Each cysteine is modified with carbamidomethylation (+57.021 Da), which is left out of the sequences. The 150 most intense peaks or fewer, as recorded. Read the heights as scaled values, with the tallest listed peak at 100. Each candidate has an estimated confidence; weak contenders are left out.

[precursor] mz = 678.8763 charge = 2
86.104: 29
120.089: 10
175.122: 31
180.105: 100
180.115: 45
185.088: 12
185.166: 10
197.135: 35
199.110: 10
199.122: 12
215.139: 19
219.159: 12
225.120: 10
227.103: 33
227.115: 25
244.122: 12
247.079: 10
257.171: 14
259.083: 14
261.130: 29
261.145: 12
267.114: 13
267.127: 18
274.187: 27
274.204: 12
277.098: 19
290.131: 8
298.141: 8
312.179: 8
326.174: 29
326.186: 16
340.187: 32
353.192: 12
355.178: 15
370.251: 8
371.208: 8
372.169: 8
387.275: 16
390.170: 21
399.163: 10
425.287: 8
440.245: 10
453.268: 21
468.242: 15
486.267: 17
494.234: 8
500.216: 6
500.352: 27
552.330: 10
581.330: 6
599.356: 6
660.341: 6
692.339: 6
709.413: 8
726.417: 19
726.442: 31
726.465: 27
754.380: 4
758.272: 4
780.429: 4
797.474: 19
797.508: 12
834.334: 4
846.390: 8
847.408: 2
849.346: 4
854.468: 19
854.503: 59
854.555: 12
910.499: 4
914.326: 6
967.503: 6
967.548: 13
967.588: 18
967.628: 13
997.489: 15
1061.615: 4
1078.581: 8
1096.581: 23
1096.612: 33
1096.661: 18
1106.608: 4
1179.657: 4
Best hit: LM(+15.99)ELGAPEIIVR
Chance of being right: 99%
Elemental formula: C60H105N15O18S
Monoisotopic mass: 1355.7483 Da
Precursor error: -7.5 ppm
Protein's organism: Helicobacter pylori
Neutral mass: 1355.738 Da
Residues whose order the peaks leave open: L1-M2, P7-E8
Marked peaks: y1 = 175.122; y2-NH3 = 257.171; b2 = 261.130; y2 = 274.187; int(APE) = 298.141; b3-CH4SO = 326.174; int(PEI) = 340.187; y3-NH3 = 370.251; b3-H2O = 372.169; y3 = 387.275; b3 = 390.170; int(PEII) = 453.268; y4 = 500.352; int(PEIIV) = 552.330; y6-NH3 = 709.413; y6 = 726.442; y7-NH3 = 780.429; y7 = 797.474; y8 = 854.503; y9 = 967.588; y10-H2O = 1078.581; y10 = 1096.612; y11-CH4SO = 1179.657

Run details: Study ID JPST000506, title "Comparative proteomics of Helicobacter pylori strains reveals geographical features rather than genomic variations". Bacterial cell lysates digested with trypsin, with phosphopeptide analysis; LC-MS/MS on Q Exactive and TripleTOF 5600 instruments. Sample conditions: organism: Helicobacter pylori. Peptides were generated by digestion with trypsin.